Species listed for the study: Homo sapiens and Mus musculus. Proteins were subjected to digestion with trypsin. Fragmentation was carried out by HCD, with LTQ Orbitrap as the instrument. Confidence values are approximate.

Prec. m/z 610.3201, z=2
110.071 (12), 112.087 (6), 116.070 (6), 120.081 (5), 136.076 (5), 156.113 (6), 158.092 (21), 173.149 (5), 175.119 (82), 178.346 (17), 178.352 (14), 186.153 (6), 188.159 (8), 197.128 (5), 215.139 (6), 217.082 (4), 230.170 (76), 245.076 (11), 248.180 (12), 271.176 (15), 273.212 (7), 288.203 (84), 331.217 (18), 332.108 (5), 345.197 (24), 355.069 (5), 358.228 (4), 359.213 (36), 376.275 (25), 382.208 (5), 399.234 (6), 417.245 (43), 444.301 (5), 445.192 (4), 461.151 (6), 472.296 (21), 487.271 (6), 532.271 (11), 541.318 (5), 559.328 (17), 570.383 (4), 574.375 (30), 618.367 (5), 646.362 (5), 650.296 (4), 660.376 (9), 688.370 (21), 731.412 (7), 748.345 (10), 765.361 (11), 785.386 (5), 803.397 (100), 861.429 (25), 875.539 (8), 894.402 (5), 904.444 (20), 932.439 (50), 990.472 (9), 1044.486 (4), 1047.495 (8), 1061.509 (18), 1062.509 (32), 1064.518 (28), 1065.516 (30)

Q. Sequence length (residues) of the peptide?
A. It has 8 residues.

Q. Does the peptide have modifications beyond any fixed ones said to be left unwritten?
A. Yes, specifically a TMT 6/10/11-plex tag on the N-terminus.

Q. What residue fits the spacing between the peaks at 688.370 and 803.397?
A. With a residue mass of 115.027, aspartate (D) matches the gap of 115.027.

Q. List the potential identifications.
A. [+229.1629]-ELSEDEIR
ID confidence: confident
Close rivals: none

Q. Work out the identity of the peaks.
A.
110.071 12 unknown
112.087 6 immonium R-NH3
116.070 6 unknown
120.081 5 unknown
136.076 5 unknown
156.113 6 unknown
158.092 21 y1-NH3
173.149 5 unknown
175.119 82 y1
178.346 17 unknown
178.352 14 unknown
186.153 6 unknown
188.159 8 unknown
197.128 5 unknown
215.139 6 unknown
217.082 4 internal SE
230.170 76 cleaved tag
245.076 11 internal ED
248.180 12 unknown
271.176 15 y2-NH3
273.212 7 unknown
288.203 84 y2
331.217 18 a1
332.108 5 internal SED
345.197 24 unknown
355.069 5 unknown
358.228 4 unknown
359.213 36 b1
376.275 25 unknown
382.208 5 unknown
399.234 6 y3-H2O
417.245 43 y3
444.301 5 a2
445.192 4 internal LSED
461.151 6 internal SEDE
472.296 21 b2
487.271 6 unknown
532.271 11 y4
541.318 5 b3-H2O
559.328 17 b3
570.383 4 unknown
574.375 30 unknown
618.367 5 unknown
646.362 5 unknown
650.296 4 unknown
660.376 9 a4
688.370 21 b4
731.412 7 unknown
748.345 10 y6
765.361 11 unknown
785.386 5 b5-H2O
803.397 100 b5
861.429 25 y7
875.539 8 unknown
894.402 5 unknown
904.444 20 a6
932.439 50 b6
990.472 9 unknown
1044.486 4 unknown
1047.495 8 unknown
1061.509 18 unknown
1062.509 32 unknown
1064.518 28 unknown
1065.516 30 unknown

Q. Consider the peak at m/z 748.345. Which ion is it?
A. The ion y6 accounts for m/z 748.345: the last 6 residues (SEDEIR), charge 1+.

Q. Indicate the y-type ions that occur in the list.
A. y1, y2, y3, y4, y6 and y7.